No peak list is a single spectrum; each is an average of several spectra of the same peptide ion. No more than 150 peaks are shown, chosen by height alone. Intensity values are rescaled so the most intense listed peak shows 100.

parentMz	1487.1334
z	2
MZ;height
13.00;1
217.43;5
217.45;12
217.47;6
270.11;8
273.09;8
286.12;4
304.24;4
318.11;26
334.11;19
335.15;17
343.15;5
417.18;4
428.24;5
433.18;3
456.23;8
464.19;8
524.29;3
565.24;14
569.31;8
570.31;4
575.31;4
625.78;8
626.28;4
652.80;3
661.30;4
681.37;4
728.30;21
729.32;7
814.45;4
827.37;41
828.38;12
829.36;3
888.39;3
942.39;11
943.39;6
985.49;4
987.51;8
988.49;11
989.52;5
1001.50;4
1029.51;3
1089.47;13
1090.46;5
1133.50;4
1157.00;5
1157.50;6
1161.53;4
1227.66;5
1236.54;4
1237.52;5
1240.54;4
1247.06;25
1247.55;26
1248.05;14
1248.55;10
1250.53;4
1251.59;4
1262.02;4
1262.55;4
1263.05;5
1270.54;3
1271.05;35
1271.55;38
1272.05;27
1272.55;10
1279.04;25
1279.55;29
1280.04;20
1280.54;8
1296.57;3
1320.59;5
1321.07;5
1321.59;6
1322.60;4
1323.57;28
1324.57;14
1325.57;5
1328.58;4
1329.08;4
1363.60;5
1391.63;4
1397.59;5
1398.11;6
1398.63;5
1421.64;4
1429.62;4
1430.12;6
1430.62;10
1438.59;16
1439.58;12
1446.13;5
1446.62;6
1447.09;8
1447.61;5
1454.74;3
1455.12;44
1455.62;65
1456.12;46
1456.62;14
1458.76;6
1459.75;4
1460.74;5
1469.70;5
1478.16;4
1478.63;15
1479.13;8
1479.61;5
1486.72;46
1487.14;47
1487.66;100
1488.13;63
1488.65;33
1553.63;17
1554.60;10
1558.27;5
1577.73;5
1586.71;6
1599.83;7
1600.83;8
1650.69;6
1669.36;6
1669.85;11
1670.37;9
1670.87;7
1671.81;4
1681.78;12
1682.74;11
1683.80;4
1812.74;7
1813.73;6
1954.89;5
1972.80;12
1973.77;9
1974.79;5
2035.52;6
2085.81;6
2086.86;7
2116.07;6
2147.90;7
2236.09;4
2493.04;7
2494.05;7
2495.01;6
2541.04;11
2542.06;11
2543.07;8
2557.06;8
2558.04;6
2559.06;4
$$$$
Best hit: DAMVPM[Oxidation]GGLLC[Carbamidomethyl]MKDN[Deamidated]SFFDVYTEC[Carbamidomethyl]R [65%]; DAM[Oxidation]VPMGGLLC[Carbamidomethyl]MKDN[Deamidated]SFFDVYTEC[Carbamidomethyl]R [35%]
Ion assignments for the first candidate: 1487.66 precursor 2+ isotope, 1455.62 precursor-CH4SO 2+ isotope, 1487.14 precursor 2+, 1456.12 precursor-CH4SO 2+ 2nd isotope, 1455.12 precursor-CH4SO 2+, 827.37 y6, 1279.55 y21 2+ isotope, 1323.57 y10, 318.11 b3, 1247.55 y21-CH4SO 2+ isotope, 1279.04 y21 2+, 1247.06 y21-CH4SO 2+, 728.30 y5, 1280.04 y21 2+ 2nd isotope, 1553.63 y12, 335.15 y2, 1438.59 y11, 1478.63 precursor-NH3 2+, 565.24 y4, 1248.05 y21-CH4SO 2+ 2nd isotope, 1456.62 precursor-CH4SO 2+ 3rd isotope, 1324.57 y10 isotope, 1089.47 y8, 1439.58 y11 isotope, 1972.80 y15, 828.38 y6 isotope, 942.39 y7, 1430.62 y24 2+ 2nd isotope, 1248.55 y21-CH4SO 2+ 3rd isotope, 464.19 y3, 1280.54 y21 2+ 3rd isotope, 1479.13 precursor-NH3 2+ isotope, 2557.06 y21, 2493.04 b22-NH3, 1812.74 y14, 2494.05 b22-NH3 isotope, 1813.73 y14 isotope, 2558.04 y21 isotope, 1650.69 b15, 943.39 y7 isotope, 1157.50 y19 2+ isotope, 2495.01 b22-NH3 2nd isotope, 1430.12 y24 2+ isotope, 1586.71 b15-CH4SO, 1479.61 precursor-NH3 2+ 2nd isotope, 1237.52 y9 isotope, 1325.57 y10 2nd isotope, 1157.00 y19 2+, 1090.46 y8 isotope, 1161.53 b11, 2559.06 y21 2nd isotope, 1429.62 y24 2+, 1236.54 y9, 1001.50 b10, 1329.08 y22 2+ isotope, 417.18 b4, 1328.58 y22 2+, 888.39 b9, 1270.54 y21-NH3 2+, 1296.57 y22-CH4SO 2+

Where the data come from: Organism: Escherichia coli. The fragmentation method was HCD.